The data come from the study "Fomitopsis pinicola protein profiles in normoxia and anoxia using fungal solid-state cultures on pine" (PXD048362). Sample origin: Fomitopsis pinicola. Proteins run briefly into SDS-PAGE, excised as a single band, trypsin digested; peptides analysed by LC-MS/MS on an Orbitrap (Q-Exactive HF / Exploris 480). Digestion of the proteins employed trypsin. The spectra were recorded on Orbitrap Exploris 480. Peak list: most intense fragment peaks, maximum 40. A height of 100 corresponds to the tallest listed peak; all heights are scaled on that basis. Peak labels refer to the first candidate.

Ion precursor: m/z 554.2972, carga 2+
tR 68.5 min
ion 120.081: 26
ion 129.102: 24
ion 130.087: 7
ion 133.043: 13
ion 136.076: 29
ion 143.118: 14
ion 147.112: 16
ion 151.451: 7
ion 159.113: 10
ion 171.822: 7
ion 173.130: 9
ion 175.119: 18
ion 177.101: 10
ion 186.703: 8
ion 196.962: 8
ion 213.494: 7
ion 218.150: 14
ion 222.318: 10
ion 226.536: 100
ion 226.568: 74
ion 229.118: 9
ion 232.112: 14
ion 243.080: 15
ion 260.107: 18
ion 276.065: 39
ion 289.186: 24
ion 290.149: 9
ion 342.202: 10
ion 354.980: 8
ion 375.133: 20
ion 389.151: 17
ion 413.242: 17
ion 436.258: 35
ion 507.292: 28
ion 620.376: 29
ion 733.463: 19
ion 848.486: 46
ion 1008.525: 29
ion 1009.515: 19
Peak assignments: y(1)+ = 147.112, y(2)+ = 218.150, y(3)+ = 289.186, y(4)+ = 436.258, y(5)+ = 507.292, y(6)+ = 620.376, y(7)+ = 733.463, y(8)+ = 848.486, y(9)+ = 1008.525, b(2)+ = 260.107, b(3)+ = 375.133, y(1)-H2O+ = 129.102, y(1)-NH3+ = 130.087, a(2)+ = 232.112, internal AFA = 290.149, internal DLL = 342.202, internal C[+57.0215]DL = 389.151, internal DLLA = 413.242, F immonium = 120.081, C(cam) immonium = 133.043
Rank 1: VC[+57.0215]DLLAFAAK
Match confidence: near certain
Chemical formula: C50H82N12O14S
Calculated monoisotopic mass: 1106.5794 Da
Matched intensity: 51%
Bond coverage: 9 of 9
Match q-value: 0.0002
Measured neutral mass: 1106.580 Da
Residues whose order the peaks leave open: none